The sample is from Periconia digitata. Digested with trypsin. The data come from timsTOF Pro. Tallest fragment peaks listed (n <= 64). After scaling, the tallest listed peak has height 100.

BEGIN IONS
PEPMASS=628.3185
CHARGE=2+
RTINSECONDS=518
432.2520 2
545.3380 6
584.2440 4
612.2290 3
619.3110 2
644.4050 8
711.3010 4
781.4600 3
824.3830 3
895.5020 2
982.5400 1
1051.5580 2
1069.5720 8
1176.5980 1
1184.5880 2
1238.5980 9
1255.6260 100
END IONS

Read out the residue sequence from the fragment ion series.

The neutral mass of the precursor (m/z 628.3185, 2+) is 1254.622 Da.

y series | from C-terminus | start H2O + H+ (19.018):
y 432.2520: +413.2342 = an unresolved gap
y 545.3380: +113.0860 = L/I
y 644.4050: +99.0670 = V
y 781.4600: +137.0550 = H
y 895.5020: +114.0420 = N
y 982.5400: +87.0380 = S
y 1069.5720: +87.0320 = S
y 1184.5880: +115.0160 = D
Difference between MH+ and the last y ion: 71.04 = A

Reading the b ions from the N-terminus, with a proton (1.007) as the start:
b 612.2290: +611.2217 = an unresolved gap
b 711.3010: +99.0720 = V
b 824.3830: +113.0820 = L/I
Remainder from the last b ion to MH+ minus water: 413.24 = an unresolved gap

These singly charged ions give only part of the sequence: ADSSNHVL<413.2342>. Read L as L or I.

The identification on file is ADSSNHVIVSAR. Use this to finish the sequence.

413.2342 Da is VSAR, whose residues add up to 413.239.
Total: 1254.632 Da calculated, 1254.622 Da from the precursor.

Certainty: 99%
Fragment assignments:
432.2520: y4
545.3380: y5
644.4050: y6
781.4600: y7
895.5020: y8
982.5400: y9
1069.5720: y10
1184.5880: y11
612.2290: b6
711.3010: b7
824.3830: b8
1051.5580: y10-H2O
619.3110: prec-H2O^2+
1255.6260: prec